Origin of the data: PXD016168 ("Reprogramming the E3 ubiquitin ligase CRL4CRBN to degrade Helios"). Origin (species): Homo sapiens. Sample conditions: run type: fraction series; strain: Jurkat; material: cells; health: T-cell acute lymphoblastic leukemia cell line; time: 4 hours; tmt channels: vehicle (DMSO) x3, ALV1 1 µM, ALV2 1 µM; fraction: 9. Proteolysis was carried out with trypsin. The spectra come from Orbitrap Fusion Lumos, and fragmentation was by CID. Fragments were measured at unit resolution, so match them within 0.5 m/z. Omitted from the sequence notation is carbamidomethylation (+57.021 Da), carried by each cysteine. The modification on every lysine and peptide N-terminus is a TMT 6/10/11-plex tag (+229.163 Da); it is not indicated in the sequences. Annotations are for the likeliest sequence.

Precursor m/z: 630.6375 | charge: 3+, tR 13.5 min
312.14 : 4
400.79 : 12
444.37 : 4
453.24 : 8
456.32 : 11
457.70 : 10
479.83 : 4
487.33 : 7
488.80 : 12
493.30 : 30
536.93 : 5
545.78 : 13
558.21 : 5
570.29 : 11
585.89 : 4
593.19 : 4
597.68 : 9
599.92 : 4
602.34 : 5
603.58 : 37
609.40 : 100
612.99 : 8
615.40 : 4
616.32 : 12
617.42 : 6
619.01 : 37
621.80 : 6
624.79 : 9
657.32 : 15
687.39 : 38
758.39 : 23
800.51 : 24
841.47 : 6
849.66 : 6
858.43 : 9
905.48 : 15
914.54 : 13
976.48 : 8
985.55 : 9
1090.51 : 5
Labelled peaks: 312.14 = y2, 456.32 = y4, 570.29 = y5, 657.32 = y6, 758.39 = y7, 905.48 = y8, 453.24 = y8++, 976.48 = y9, 488.80 = y9++, 1090.51 = y10, 545.78 = y10++, 602.34 = y11++, 487.33 = b3, 616.32 = b4, 687.39 = b5, 800.51 = b6, 400.79 = b6++, 914.54 = b7, 985.55 = b8, 493.30 = b8++, 858.43 = b15++, 444.37 = y8-H2O++, 479.83 = y9-H2O++, 536.93 = y10-H2O++, 624.79 = parent-H2O+++
Candidates, best first:
#1 AADEALNAM[Oxidation]TSNGSHR (very strong)
Modifications: oxidation on M9 | Theoretical neutral mass: 1888.8900 Da | Mass error: +0.3 ppm | Backbone bonds with an ion: 12 of 15 | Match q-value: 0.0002 | Source protein: Stromal interaction molecule 1 (STIM1, Q13586) | Organism: Homo sapiens | Precursor neutral mass: 1888.891 Da